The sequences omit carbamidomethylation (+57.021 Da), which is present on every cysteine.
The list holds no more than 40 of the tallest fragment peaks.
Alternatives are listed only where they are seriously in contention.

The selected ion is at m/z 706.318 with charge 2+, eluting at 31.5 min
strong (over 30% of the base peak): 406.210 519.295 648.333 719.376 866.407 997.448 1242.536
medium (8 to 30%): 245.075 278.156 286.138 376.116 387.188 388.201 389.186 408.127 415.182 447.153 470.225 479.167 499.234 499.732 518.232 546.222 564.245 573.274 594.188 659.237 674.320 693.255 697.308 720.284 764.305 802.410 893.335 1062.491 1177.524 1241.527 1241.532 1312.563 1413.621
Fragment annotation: 278.156 is y2, 406.210 is y3, 519.295 is y4, 648.333 is y5, 719.376 is y6, 866.407 is y7, 997.448 is y8, 499.234 is y8(2+), 1241.527 is y10, 1312.563 is y11, 286.138 is b3, 415.182 is b4, 546.222 is b5, 693.255 is b6, 764.305 is b7, 893.335 is b8, 388.201 is y3-18, 389.186 is y3-17, 802.410 is y7-64, 1062.491 is y9-64, 1177.524 is y10-64, 387.188 is a4, 674.320 is parent-64(2+), 697.308 is parent-18(2+), 245.075 is DE internal, 376.116 is DEM internal, 408.127 is EMM[Oxidation] internal, 447.153 is ADEM internal, 499.732 is y8(2+) 13C, 1242.536 is y10 13C
Candidates:
- VADEMM[Oxidation]AELQMK | 0.99
Molecular formula: C57H98N14O21S3 | Calculated mass: 1410.6193 Da | Matched intensity: 83% | Cleavages seen: 10 of 11 | Source protein: DNA-directed RNA polymerase subunit beta' (rpoC, Q9AAU1) | Protein's organism: Caulobacter vibrioides | Measured neutral mass: 1410.621 Da | Order not shown by the fragments: M11-K12

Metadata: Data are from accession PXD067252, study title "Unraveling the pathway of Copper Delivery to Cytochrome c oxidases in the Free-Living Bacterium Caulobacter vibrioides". Sampled organism(s): Caulobacter vibrioides NA1000. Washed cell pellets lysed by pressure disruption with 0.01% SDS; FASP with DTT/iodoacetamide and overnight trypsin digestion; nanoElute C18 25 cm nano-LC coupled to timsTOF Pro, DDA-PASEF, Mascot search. Sample details: strain: NA1000; material: whole cells. The enzyme used for digestion was trypsin. Mass spectrometer: timsTOF Pro.